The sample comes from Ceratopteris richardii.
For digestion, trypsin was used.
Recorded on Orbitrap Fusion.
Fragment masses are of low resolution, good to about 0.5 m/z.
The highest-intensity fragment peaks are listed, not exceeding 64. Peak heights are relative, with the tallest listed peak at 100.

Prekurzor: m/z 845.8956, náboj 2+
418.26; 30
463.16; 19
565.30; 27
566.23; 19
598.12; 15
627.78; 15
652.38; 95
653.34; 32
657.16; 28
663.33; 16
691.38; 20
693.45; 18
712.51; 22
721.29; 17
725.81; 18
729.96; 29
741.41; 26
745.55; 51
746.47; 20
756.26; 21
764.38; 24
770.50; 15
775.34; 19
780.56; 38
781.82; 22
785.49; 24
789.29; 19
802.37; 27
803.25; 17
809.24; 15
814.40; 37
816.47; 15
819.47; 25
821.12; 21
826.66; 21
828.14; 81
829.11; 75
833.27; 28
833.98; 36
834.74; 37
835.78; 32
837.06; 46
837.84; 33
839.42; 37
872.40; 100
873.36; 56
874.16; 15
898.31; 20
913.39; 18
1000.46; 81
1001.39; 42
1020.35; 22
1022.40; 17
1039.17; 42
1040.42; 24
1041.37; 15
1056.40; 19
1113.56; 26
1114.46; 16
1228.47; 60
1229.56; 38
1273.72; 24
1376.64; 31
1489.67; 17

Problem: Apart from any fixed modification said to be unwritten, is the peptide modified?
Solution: Modifications to report: none.

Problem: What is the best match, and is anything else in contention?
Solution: NSNFDLQGYSFTAAR (confident)

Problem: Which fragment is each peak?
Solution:
418.26,y4
463.16,b4
565.30,y5
652.38,y6
653.34,y6 M+1
663.33,a6
691.38,b6
745.55,y13²⁺
802.37,b7-NH3
803.25,b7-NH3 M+1
819.47,b7
837.06,prec-H2O²⁺
872.40,y8
873.36,y8 M+1
1000.46,y9
1001.39,y9 M+1
1022.40,b9-NH3
1113.56,y10
1114.46,y10 M+1
1228.47,y11
1229.56,y11 M+1
1489.67,y13

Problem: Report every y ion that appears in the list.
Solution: y4, y5, y6, y8, y9, y10, y11 and y13.

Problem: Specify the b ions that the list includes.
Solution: b4, b6 and b7.